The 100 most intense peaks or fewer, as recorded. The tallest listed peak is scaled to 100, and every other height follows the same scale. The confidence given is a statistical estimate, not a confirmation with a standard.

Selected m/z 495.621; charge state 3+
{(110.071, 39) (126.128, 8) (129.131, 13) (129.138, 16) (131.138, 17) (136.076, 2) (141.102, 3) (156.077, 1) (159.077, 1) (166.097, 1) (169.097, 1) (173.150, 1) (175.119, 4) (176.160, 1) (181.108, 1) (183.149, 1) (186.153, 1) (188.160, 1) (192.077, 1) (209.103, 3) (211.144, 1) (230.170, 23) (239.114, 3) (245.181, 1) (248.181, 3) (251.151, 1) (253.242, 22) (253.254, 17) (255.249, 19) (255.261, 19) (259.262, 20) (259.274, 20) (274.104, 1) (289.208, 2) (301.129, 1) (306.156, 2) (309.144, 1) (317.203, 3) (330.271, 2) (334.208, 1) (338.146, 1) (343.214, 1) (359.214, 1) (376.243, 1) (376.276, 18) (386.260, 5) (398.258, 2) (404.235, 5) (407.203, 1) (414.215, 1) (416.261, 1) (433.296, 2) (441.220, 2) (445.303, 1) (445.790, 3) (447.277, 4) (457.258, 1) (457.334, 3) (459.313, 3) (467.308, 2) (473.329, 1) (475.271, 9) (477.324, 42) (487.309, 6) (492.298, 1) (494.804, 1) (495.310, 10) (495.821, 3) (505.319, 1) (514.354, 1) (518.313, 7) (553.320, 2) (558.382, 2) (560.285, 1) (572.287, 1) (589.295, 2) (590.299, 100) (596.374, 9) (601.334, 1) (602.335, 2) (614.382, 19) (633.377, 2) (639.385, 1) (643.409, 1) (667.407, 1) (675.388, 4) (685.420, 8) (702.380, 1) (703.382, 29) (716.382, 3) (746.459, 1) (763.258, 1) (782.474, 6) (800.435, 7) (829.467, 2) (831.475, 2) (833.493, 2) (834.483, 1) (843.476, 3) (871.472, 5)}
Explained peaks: y1 376.276; y2 477.324; y3 614.382; y4 685.420; y4++ 343.214; y5 782.474; b1 317.203; b2 404.235; b3 475.271; b4 590.299; b5 703.382; b6 800.435; b7 871.472; y2-H2O 459.313; y3-H2O 596.374; y4-H2O 667.407; y4-H2O++ 334.208; b3-H2O 457.258; b4-H2O 572.287; a1 289.208; a2 376.243; a3 447.277; a5 675.388; a7 843.476; internal-PA-CO 141.102; internal-SA 159.077; internal-PA 169.097; internal-AH-CO 181.108; internal-LP-CO 183.149; internal-AH 209.103; internal-LP 211.144; internal-HT 239.114; internal-SAD 274.104; internal-PAH 306.156; internal-PAHT 407.203; Imm-H 110.071; tag ion 230.170; tag reporter 126.128; tag reporter 129.131; tag reporter 129.138; tag reporter 131.138
Possible peptides:
#1 (+229.16)-SSADLPAHTK(+229.16) | secure, 99%
Elemental formula: C59[13C]8H111N15[15N]2O20
Calculated mass: 1483.8400 Da
Share of listed intensity explained: 66%
Backbone bonds with an ion: 9 of 9
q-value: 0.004
Protein match: Acetyltransferase component of pyruvate dehydrogenase complex (MGAL_10B087080, A0A8B6D7A5)
Residues: 60-69
Measured neutral mass: 1483.841 Da
Specificity: one end was not made by the enzyme
Stretches of unproven order: none

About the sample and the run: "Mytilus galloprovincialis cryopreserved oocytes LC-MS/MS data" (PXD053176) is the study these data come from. Source species: Mytilus galloprovincialis. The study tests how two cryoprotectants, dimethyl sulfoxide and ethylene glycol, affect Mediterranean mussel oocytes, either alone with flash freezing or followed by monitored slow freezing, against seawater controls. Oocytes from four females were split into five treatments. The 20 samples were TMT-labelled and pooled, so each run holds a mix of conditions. Sample details: material: oocytes; multiplexed conditions: seawater control, DMSO 1.5 M, ethylene glycol 1.5 M, each cryoprotectant with flash freezing or monitored slow freezing; fraction: 4. The proteins underwent trypsin digestion. Instrument: LTQ Orbitrap Elite.